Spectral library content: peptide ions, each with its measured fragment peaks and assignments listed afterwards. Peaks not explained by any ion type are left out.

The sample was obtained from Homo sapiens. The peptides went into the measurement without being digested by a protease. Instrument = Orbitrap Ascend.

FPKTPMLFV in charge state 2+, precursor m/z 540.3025
BEGIN PEAKS
  118.086(393) y1
  120.081(7217) Imm-F
  201.105(251) int(PM-CO)
  217.134(387) a2
  226.156(317) int(PK)
  229.100(236) int(PM)
  233.165(468) int(LF-CO)
  245.128(289) b2
  261.160(433) int(LF)
  265.155(4087) y2
  342.185(333) int(PML)
  351.686(153) b6^2+
  373.223(302) b3
  399.222(173) b7-H2O^2+
  456.263(262) b4-H2O
  474.272(400) b4
  481.764(344) b8^2+
  553.317(249) b5-H2O
  555.295(250) int(PKTPM)
  571.328(242) b5
  668.381(387) int(PKTPML)
  684.350(327) b6-H2O
  702.364(2433) b6
  787.455(1481) a7
  797.440(2188) b7-H2O
  815.450(10000) b7
  835.478(557) y7
  932.529(1357) y8
  934.521(969) a8
  944.505(220) b8-H2O
  962.519(1857) b8
END PEAKS
ID confidence: 99%

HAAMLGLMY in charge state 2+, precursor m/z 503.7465
BEGIN PEAKS
  136.076(5924) Imm-Y
  182.082(2816) y1
  209.104(929) b2
  313.122(1714) y2
  411.182(741) b4
  524.263(613) b5
  553.291(886) a6
  581.287(7558) b6
  666.376(3580) a7
  694.371(10000) b7
  825.413(3280) b8
END PEAKS
ID confidence: 99%

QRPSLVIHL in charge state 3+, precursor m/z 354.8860
BEGIN PEAKS
  110.071(8847) Imm-H
  114.091(846) y1-H2O
  251.150(5771) y2-H2O
  268.140(4481) b2-NH3
  269.161(10000) y2
  285.166(1050) b2
  350.219(2271) int(VIH)
  382.245(2649) y3
  441.256(1003) a4
  451.241(2179) b4-H2O
  452.225(4318) b4-NH3
  469.251(3157) b4
  481.313(2170) y4
  554.340(2364) a5
  565.309(3071) b5-NH3
  582.334(1495) b5
  663.393(882) b6-H2O
  664.379(3802) b6-NH3
  777.462(2715) b7-NH3
END PEAKS
ID confidence: 99%

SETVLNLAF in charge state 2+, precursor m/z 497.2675
BEGIN PEAKS
  120.081(10000) Imm-F
  166.086(6743) y1
  173.129(497) int(TV-CO)
  189.087(1302) a2
  201.124(565) int(TV)
  217.082(1027) b2
  228.134(1151) int(LN)
  237.124(1221) y2
  299.172(643) int(NLA)
  300.119(873) b3-H2O
  318.130(546) b3
  327.202(748) int(VLN)
  341.218(480) int(LNL)
  399.188(1130) b4-H2O
  417.199(717) b4
  512.271(739) b5-H2O
  530.283(540) b5
  626.315(1344) b6-H2O
  627.296(624) b6-NH3
  644.327(2451) b6
  739.397(919) b7-H2O
  757.406(2224) b7
END PEAKS
ID confidence: 99%